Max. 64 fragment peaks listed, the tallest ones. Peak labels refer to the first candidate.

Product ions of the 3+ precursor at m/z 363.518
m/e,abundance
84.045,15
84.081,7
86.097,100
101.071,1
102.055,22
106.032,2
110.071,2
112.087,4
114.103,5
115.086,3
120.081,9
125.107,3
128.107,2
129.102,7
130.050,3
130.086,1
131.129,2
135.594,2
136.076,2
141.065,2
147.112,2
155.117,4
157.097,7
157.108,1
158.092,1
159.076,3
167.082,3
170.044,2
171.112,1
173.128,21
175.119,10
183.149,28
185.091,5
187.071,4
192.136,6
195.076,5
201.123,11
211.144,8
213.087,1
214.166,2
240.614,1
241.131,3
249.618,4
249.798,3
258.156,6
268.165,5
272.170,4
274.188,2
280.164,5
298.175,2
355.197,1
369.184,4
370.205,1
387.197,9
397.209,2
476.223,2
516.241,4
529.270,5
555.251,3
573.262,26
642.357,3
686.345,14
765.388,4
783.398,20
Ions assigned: no ion series assigned
Likeliest peptide: no peptide assigned
Neutral mass: 1087.532 Da

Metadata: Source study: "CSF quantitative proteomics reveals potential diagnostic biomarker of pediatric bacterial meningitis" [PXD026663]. Species sampled: Homo sapiens. Experimental condition: material: cerebrospinal fluid. Proteolysis: trypsin. Run on Q Exactive. The peak lists were processed by MaxQuant, which moves fragments of known charge to their 1+ m/z.